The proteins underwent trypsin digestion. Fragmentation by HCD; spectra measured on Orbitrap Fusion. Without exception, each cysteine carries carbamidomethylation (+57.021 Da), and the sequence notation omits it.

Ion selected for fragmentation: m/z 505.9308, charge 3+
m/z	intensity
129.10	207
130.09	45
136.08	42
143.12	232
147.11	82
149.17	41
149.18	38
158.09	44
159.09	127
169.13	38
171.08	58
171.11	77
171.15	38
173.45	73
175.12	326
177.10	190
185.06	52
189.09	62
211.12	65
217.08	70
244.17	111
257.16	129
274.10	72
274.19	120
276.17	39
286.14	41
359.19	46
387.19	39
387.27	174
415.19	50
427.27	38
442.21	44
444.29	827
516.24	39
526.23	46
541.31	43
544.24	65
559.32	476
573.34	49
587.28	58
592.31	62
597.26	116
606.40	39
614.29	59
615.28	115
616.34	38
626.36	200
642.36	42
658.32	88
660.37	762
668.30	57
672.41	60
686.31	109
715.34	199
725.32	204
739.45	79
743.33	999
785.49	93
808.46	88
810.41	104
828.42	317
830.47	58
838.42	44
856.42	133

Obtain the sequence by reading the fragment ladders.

In neutral form, the 3+ precursor at m/z 505.9308 has a mass of 1514.771 Da.

y ladder, read from the C-terminal end, beginning with water plus a proton (19.018):
y1 175.12: +156.10 = R
y2 274.19: +99.07 = V
y3 387.27: +113.08 = L/I
y4 444.29: +57.02 = G
y5 559.32: +115.03 = D
y6 660.37: +101.05 = T
y8 830.47: +170.10 = possibly A + V, or G + L/I (order not shown)
Beyond the last y ion, up to the whole peptide (MH+): 685.31 = a gap (residues unknown)

Here is the b series, read from the N-terminus and starting from a proton (1.007):
b? 415.19: +414.18 = a gap (residues unknown)
b? 544.24: +129.05 = E
b? 615.28: +71.04 = A
b? 686.31: +71.03 = A
b? 743.33: +57.02 = G
b? 856.42: +113.09 = L/I

Together the steps give [gap 414.18]EAAGLTDGLVR, with each open stretch written as its mass. Read L as L or I.

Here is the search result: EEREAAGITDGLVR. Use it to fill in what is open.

- EER: calculated 414.186, observed 414.18
The peptide's calculated mass is 1514.769 Da.

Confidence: firm
Peak identities:
  743.33 b7
  444.29 y4
  660.37 y6
  559.32 y5
  175.12 y1
  828.42 a8
  143.12 internal GI-CO
  725.32 b7-H2O
  715.34 a7
  387.27 y3
  856.42 b8
  257.16 y2-NH3
  274.19 y2
  597.26 b5-H2O
  615.28 b5
  686.31 b6
  658.32 a6
  171.11 internal GI
  274.10 internal TDG
  217.08 internal TD
  544.24 b4
  189.09 internal TD-CO
  830.47 y8
  587.28 a5
  668.30 b6-H2O
  415.19 b3
  526.23 b4-H2O
  158.09 y1-NH3
  541.31 y5-H2O
  642.36 y6-H2O
  286.14 internal DGL
  387.19 internal GITD
  516.24 a4
  427.27 y4-NH3
Apparently also in the isolation window: ARLVADLVR (2+, m/z 506.82): y5 573.34, b6 626.36, y6 672.41, b7 739.45, y7 785.49